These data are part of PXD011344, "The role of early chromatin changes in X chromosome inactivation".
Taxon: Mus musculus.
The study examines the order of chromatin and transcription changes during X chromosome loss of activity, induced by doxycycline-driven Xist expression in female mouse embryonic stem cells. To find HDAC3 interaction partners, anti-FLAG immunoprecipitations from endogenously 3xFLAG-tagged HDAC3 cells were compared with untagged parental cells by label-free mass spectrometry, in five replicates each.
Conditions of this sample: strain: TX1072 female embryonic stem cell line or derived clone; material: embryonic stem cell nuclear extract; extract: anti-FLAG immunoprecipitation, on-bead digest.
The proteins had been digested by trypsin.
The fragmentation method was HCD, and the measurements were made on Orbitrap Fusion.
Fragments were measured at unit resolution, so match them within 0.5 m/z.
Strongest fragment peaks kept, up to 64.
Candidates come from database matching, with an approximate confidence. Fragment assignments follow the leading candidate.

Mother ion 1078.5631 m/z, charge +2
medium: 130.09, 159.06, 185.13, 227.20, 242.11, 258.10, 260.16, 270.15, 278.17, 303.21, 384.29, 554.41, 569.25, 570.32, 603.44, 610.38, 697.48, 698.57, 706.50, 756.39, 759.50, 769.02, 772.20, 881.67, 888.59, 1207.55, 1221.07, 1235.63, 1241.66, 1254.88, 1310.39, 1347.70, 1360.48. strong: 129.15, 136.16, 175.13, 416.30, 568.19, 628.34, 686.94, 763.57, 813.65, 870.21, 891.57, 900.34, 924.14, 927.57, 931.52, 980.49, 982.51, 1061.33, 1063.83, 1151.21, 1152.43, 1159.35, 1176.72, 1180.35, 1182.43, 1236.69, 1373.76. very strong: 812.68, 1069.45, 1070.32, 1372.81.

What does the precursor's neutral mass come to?
Take the m/z, subtract 1.00728, multiply what remains by 2, and you get 2155.112 Da.

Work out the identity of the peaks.
175.13 = y1; 303.21 = y2; 384.29 = a3; 416.30 = y3; 686.94 = y12 2+; 756.39 = a7; 763.57 = y6; 772.20 = y14 2+; 891.57 = y7; 927.57 = b17 2+; 980.49 = b9; 1069.45 = prec-H2O 2+; 1176.72 = y10; 1372.81 = y12; 1373.76 = y12 isotope

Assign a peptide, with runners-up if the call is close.
YFTSDGLPVGDLQPLHIQR 0.99